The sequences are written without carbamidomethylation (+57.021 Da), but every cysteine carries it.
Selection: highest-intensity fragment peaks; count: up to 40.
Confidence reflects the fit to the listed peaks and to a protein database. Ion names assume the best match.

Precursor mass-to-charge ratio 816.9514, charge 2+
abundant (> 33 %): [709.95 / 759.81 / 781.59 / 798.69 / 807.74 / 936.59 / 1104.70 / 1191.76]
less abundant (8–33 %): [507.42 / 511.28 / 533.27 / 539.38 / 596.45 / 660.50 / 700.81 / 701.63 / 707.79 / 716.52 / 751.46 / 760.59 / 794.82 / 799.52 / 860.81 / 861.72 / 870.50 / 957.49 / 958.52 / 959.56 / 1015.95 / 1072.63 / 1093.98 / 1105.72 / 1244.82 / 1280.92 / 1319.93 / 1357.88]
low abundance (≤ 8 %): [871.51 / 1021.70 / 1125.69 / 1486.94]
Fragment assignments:
* 511.28 = b6-H2O
* 596.45 = y11^2
* 660.50 = y13^2
* 709.95 = y14^2
* 751.46 = y15-H2O^2
* 807.74 = prec-H2O^2
* 936.59 = y8
* 1104.70 = y10
* 1105.72 = y10+i
* 1191.76 = y11
* 1244.82 = b13
* 1319.93 = y13
* 1357.88 = b14
* 1486.94 = b15
Peptide: ITVGASPAPHAEILEK
Posterior probability: 0.99
PTMs: none | Formula: C73H121N19O23 | Calculated mass: 1631.8883 Da | Error: -0.0 ppm | Matched intensity: 49% | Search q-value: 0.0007 | From protein: Lipoprotein (NWMN_0782, A0A0H3K6X5) | Position in protein: 33-48 | Organism: Staphylococcus aureus | Residues whose order the peaks leave open: I1-T2, G4-A5, P7-A8, P9-I13

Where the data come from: Taxon: Staphylococcus aureus subsp. aureus str. Newman. Sample details: strain: Newman; material: cells; medium: chemically defined medium without methionine; treatment: methionine addition after methionine deprivation; dose: 10 mM methionine. Cleaved with trypsin. The fragment scans are low resolution (about ±0.5 m/z).